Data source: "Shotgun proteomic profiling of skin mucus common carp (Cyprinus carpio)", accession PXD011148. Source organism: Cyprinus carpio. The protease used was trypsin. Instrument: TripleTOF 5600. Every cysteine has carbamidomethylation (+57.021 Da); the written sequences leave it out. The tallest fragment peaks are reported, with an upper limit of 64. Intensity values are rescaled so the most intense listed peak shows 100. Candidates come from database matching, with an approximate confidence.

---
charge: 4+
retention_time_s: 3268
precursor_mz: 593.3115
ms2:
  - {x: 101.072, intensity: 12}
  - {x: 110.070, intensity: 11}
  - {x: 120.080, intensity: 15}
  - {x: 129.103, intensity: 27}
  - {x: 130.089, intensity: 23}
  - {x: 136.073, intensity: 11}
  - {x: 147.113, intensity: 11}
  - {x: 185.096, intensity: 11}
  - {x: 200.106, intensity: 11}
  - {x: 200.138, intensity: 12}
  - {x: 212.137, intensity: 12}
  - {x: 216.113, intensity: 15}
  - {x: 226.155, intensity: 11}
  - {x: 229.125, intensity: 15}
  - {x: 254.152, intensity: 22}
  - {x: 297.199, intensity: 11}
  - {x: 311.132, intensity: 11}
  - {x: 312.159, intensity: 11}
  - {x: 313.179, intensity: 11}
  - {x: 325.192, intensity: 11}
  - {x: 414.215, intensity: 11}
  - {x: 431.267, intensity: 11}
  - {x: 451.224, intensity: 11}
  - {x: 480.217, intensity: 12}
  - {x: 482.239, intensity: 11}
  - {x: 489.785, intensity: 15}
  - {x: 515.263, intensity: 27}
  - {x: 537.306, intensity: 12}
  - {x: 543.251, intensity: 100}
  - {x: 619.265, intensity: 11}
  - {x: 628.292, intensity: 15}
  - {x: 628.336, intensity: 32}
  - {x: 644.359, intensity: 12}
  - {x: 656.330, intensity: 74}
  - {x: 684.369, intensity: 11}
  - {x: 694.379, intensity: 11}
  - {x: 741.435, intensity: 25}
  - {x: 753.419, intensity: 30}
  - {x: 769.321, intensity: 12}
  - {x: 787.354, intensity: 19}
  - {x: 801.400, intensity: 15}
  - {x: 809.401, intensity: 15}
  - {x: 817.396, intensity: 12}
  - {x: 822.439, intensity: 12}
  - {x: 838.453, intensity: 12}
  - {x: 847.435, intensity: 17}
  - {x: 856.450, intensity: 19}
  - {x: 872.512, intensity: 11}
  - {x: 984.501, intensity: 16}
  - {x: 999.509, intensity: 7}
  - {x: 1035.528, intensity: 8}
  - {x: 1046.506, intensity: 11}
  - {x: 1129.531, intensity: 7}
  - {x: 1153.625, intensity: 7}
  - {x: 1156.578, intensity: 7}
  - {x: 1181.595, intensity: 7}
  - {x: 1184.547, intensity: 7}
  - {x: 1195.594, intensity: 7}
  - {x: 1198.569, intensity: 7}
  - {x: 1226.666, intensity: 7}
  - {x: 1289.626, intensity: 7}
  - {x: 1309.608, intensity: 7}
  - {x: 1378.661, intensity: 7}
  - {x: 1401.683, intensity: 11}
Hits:
  RQEELLSQIQVSHQEFSALK 90%
Mods: none; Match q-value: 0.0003; Order taken from the database: R1-E3, L6-S7, I9-V11, S12-H13, E15-L19
Peak identities: 101.072 [Imm-Q], 110.070 [Imm-H], 120.080 [Imm-F], 129.103 [y1-H2O], 130.089 [y1-NH3], 147.113 [y1], 414.215 [b3], 515.263 [y9-NH3 2+], 543.251 [b4], 628.336 [y11-H2O 2+], 656.330 [b5], 694.379 [y6], 822.439 [y7], 838.453 [b7-H2O], 856.450 [b7], 984.501 [b8], 1046.506 [y9]